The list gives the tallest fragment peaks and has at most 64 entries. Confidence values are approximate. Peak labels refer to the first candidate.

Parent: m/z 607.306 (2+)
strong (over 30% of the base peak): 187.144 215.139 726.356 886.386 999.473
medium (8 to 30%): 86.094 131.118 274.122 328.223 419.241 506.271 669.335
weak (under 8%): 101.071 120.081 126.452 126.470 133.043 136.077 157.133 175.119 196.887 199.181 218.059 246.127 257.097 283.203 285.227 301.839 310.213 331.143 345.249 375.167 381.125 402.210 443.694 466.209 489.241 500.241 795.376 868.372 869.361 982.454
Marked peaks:
m/z 175.12: y1 +R
m/z 419.24: y3 +PF
m/z 506.27: y4 +S
m/z 669.34: y5 +Y
m/z 726.36: y6 +G
m/z 886.39: y7 +C[Carbamidomethyl]
m/z 443.69: y7(2+)
m/z 999.47: y8 +L
m/z 500.24: y8(2+)
m/z 215.14: b2 +TL
m/z 328.22: b3 +L
m/z 795.38: b7
m/z 402.21: y3-NH3
m/z 489.24: y4-NH3
m/z 868.37: y7-H2O
m/z 869.36: y7-NH3
m/z 310.21: b3-H2O
m/z 187.14: a2
m/z 218.06: int. C[Carbamidomethyl]G
m/z 246.13: int. LC[Carbamidomethyl]-CO
m/z 274.12: int. LC[Carbamidomethyl]
m/z 331.14: int. LC[Carbamidomethyl]G
m/z 381.13: int. C[Carbamidomethyl]GY
m/z 86.09: imm. L/I
m/z 120.08: imm. F
m/z 133.04: imm. C(cam)
m/z 136.08: imm. Y
ID: TLLC[Carbamidomethyl]GYSPFR
P(correct): 0.99
Mods: carbamidomethylation on C4
Molecular formula: C55H84N14O15S
Monoisotopic mass: 1212.5961 Da
Cleavages seen: 7 of 9
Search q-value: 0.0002
Observed mass: 1212.597 Da
Specificity: one end was not made by the enzyme
Residues whose order the peaks leave open: T1-L2, P8-F9

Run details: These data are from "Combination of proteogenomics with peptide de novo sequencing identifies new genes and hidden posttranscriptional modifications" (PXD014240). Sample species: Sordaria macrospora. Sample conditions: strain: R19027 (wild type); genotype: wild type; genome: PRJNA391581; material: mycelium; time: 7 days; medium: BMM liquid medium; method: trypsin digestion, pH 8. Cleavage enzyme: trypsin.